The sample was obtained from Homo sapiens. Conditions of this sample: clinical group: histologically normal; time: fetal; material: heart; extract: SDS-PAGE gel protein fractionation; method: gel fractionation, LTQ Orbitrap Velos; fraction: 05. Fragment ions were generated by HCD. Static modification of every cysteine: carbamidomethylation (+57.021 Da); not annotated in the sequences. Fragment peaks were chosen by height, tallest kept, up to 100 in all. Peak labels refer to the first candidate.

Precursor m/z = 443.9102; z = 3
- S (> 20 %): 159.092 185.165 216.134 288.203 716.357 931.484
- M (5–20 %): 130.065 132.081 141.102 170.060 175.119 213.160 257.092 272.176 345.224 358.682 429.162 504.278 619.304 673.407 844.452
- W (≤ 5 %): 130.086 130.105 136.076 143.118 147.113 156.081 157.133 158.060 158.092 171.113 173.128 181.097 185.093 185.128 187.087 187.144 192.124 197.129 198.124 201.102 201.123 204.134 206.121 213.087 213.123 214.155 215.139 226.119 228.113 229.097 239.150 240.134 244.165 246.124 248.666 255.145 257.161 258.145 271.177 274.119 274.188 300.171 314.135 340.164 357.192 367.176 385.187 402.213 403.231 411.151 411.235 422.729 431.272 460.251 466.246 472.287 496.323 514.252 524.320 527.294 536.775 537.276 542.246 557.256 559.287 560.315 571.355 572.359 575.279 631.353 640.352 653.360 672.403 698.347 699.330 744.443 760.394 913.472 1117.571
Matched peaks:
- y1 +R, 175.12
- y2 +L, 288.20
- y3 +D, 403.23
- y4 +T, 504.28
- y5 +D, 619.30
- y6 +P, 716.36
- y6++, 358.68
- y7 +K, 844.45
- y7++, 422.73
- y8 +S, 931.48
- y8++, 466.25
- y9 +W, 1117.57
- y9++, 559.29
- b2 +VL, 213.16
- y1-NH3, 158.09
- y2-NH3, 271.18
- y6-H2O, 698.35
- y6-NH3, 699.33
- y8-H2O, 913.47
- a2, 185.17
- internal-PD-CO, 185.09
- internal-SK-H2O, 198.12
- internal-PD, 213.09
- internal-SK, 216.13
- internal-WS-CO, 246.12
- internal-LW-CO, 272.18
- internal-WS, 274.12
- internal-LW, 300.17
- internal-PDT, 314.14
- internal-WSK, 402.21
- internal-PDTD, 429.16
- internal-PDTDL, 542.25
- immonium W, 159.09
Proposed peptide: VLWSKPDTDLR (prob. 99%)
Calculated monoisotopic mass: 1328.7089 Da
Precursor error: -0.1 ppm
Protein match: Titin (TTN, Q8WZ42)
Taxon: Homo sapiens
Order taken from the database: V1-L2